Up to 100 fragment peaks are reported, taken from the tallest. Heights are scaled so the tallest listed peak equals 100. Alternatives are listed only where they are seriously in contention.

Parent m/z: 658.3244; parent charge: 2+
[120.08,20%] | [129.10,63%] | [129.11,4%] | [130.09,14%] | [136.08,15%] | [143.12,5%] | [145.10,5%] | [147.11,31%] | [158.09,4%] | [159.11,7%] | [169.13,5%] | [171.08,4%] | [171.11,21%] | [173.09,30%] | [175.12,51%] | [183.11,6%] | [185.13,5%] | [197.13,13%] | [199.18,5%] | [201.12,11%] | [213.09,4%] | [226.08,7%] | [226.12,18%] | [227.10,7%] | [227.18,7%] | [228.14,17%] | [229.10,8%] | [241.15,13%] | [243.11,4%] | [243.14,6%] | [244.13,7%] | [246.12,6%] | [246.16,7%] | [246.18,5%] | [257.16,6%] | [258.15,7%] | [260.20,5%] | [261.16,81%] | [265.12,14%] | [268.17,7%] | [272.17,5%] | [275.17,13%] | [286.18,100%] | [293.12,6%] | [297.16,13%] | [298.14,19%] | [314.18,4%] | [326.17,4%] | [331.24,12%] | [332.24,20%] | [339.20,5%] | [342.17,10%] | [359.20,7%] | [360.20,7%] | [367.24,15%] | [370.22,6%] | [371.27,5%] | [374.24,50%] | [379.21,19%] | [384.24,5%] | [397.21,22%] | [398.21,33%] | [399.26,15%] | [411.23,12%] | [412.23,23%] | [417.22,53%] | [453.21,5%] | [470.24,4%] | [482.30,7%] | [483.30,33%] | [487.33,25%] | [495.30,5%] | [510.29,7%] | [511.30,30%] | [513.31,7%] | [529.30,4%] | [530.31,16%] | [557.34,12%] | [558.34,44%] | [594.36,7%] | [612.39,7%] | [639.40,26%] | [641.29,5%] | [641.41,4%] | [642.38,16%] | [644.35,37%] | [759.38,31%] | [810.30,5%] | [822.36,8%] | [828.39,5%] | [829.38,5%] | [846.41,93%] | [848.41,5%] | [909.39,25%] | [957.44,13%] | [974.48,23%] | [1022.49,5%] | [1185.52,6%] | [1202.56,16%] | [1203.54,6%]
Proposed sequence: LGGNQSDNLGNAR [near certain, 99%]
Mods: none
Formula: C51H86N20O21
Calculated mass: 1314.6276 Da
Error: +5.0 ppm
Explained intensity: 27%
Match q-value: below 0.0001
Neutral mass: 1314.634 Da
Fragment matches:
175.12,y1
246.16,y2
360.20,y3
417.22,y4
530.31,y5
644.35,y6
759.38,y7
846.41,y8
974.48,y9
1202.56,y12
171.11,b2
228.14,b3
342.17,b4
470.24,b5
158.09,y1-NH3
829.38,y8-NH3
957.44,y9-NH3
453.21,b5-NH3
143.12,a2
229.10,internal GGN
243.11,internal GNA
129.11,R immonium

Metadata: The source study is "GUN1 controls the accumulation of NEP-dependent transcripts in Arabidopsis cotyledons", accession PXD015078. Sample species: Arabidopsis thaliana. The enzyme used for digestion was trypsin. Instrument: Q Exactive.